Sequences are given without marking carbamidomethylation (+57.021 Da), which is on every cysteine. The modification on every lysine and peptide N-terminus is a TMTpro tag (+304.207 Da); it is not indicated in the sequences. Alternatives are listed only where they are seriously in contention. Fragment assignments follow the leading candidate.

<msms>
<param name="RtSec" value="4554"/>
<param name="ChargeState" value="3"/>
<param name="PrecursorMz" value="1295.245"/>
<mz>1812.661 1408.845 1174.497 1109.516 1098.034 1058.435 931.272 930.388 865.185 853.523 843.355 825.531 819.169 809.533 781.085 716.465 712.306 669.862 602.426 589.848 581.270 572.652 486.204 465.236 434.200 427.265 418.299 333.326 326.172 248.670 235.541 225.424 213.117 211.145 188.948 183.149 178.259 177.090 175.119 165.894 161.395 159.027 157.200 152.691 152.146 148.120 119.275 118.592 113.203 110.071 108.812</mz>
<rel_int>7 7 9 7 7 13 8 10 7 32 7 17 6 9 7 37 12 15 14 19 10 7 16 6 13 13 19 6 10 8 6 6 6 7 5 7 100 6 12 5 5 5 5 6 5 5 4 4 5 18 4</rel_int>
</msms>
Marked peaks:
| m/z | ion |
|---|---|
| 175.119 | y1+ +R |
| 434.200 | y4+ +GSD |
| 581.270 | y5+ +F |
| 712.306 | y6+ +M |
| 843.355 | y7+ +M |
| 930.388 | y8+ +S |
| 1058.435 | y9+ +Q |
| 418.299 | b1+ +L |
| 602.426 | b3+ +LA |
| 716.465 | b4+ +N |
| 853.523 | b5+ +H |
| 427.265 | b5++ |
| 589.848 | b8++ +PLD |
| 669.862 | b9++ +C |
| 1098.034 | b17++ |
| 825.531 | a5+ |
| 183.149 | int(PL-CO) |
| 211.145 | int(PL) |
| 326.172 | int(PLD) |
| 486.204 | int(PLDC) |
| 110.071 | imm H |
Proposed peptide: LLANHPLDCPICDQGGECDLQDQSMMFGSDR
Chance of being right: 90%
Mods: only the fixed ones | Molecular formula: C153[13C]7H252N44[15N]2O56S5 | Monoisotopic mass: 3882.7064 Da | Cleavages seen: 14 of 30 | Protein match: NADH-ubiquinone oxidoreductase 75 kDa subunit, mitochondrial (Ndufs1, Q91VD9) | Position in protein: 120-150 | Organism: Mus musculus

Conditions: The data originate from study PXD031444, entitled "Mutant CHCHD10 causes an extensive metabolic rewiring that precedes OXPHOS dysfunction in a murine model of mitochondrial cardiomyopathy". The sample comes from Mus musculus. Sample conditions: material: heart. Proteolysis: trypsin. Which instrument and fragmentation? Orbitrap Fusion Lumos and HCD.